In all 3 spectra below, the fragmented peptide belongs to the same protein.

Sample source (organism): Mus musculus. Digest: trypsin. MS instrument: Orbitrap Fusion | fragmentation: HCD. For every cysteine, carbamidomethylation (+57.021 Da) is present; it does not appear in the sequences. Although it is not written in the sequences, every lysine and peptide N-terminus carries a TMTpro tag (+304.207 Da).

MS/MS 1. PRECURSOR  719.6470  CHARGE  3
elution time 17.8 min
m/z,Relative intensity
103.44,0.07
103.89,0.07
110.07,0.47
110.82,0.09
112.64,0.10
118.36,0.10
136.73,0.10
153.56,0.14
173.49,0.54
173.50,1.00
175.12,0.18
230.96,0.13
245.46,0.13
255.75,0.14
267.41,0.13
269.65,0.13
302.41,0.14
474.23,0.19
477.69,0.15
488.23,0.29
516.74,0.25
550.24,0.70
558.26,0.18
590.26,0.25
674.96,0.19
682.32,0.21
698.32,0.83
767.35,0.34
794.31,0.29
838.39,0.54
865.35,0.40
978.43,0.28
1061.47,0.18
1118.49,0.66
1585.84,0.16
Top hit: ACACAHGM(ox)LAEDGASCR, 0.99
Interpreted peaks: y1 at 175.12 | y5 at 550.24 | y7 at 794.31 | y8 at 865.35 | y9 at 978.43 | b4 at 767.35 | b5 at 838.39 | b6++ at 488.23 | b7++ at 516.74 | b8++ at 590.26 | b10++ at 682.32 | y10-CH4SO at 1061.47 | y11-CH4SO at 1118.49 | parent-CH4SO+++ at 698.32 | immonium H at 110.07

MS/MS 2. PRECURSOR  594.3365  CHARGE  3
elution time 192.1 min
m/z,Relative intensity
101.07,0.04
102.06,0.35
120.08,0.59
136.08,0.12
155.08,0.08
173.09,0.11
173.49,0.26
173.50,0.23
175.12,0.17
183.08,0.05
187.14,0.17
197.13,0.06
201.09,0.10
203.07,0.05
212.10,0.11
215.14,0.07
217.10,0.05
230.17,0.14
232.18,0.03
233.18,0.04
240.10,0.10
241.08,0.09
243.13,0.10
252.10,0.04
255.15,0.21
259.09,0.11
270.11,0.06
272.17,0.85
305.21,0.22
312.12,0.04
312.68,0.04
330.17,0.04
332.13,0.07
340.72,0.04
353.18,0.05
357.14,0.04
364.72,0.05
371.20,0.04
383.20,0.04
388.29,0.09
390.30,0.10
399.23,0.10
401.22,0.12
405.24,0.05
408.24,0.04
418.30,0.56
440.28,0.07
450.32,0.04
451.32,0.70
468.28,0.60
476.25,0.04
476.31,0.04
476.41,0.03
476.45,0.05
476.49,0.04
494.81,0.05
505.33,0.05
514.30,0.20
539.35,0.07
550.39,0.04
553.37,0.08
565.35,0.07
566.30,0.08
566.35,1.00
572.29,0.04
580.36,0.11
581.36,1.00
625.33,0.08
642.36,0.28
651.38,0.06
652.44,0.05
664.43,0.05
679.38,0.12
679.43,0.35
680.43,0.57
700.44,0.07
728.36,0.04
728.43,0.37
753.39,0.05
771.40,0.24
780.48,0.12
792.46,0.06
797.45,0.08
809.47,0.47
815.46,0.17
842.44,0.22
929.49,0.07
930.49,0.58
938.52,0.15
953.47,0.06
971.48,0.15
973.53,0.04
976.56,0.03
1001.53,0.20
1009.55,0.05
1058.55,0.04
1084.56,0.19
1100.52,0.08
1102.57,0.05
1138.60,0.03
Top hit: LYFSDATLDK, 0.99
Interpreted peaks: y1 at 451.32 | y2 at 566.35 | y3 at 679.43 | y4 at 780.48 | b1 at 418.30 | b2 at 581.36 | b3 at 728.43 | b4 at 815.46 | b5 at 930.49 | b6 at 1001.53 | b7 at 1102.57 | b4-H2O at 797.45 | b7-H2O at 1084.56 | a1 at 390.30 | a2 at 553.37 | a3 at 700.44 | a6 at 973.53 | internal AT-H2O at 155.08 | internal AT at 173.09 | internal TL-CO at 187.14 | internal TL-H2O at 197.13 | internal SD at 203.07 | internal TL at 215.14 | internal TLD at 330.17 | immonium F at 120.08 | immonium Y at 136.08 | whole tag at 305.21
Likely interfering peptide: YVLEEAEQLEPR/3 at m/z 593.99, with y1 at 175.12 | y2 at 272.17 | y3 at 401.22 | y4 at 514.30 | y5 at 642.36 | b3 at 680.43 | y6 at 771.40 | b4 at 809.47 | y7 at 842.44 | b5 at 938.52 | y8 at 971.48 | b6 at 1009.55 | y9 at 1100.52 | b7 at 1138.60

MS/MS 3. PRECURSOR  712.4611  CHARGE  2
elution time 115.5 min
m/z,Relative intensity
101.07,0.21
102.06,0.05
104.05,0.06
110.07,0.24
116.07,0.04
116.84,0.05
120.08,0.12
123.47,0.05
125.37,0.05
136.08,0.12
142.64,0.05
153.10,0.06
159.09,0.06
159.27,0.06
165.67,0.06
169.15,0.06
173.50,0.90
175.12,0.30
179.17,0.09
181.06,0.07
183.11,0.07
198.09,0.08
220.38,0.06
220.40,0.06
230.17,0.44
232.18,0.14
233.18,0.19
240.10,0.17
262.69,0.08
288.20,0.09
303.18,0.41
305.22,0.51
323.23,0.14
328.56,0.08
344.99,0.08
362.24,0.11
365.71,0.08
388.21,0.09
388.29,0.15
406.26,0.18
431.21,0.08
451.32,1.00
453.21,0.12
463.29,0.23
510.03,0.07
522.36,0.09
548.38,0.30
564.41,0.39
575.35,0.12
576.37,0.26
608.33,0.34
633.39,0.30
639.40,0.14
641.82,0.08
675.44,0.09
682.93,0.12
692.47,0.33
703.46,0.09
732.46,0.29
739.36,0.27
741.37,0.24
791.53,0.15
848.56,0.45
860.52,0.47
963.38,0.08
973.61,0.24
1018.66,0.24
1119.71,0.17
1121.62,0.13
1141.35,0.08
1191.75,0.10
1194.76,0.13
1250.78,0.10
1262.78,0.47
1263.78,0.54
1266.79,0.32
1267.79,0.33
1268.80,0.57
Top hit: TGIGVQLK, 0.99
Interpreted peaks: y1 at 451.32 | y2 at 564.41 | y3 at 692.47 | y4 at 791.53 | y5 at 848.56 | y7 at 1018.66 | b1 at 406.26 | b2 at 463.29 | b3 at 576.37 | b4 at 633.39 | b5 at 732.46 | b6 at 860.52 | b7 at 973.61 | y3-NH3 at 675.44 | a3 at 548.38 | parent-H2O++ at 703.46 | immonium Q at 101.07 | whole tag at 305.22

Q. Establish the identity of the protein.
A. Prolow-density lipoprotein receptor-related protein 1 (Lrp1, Q91ZX7).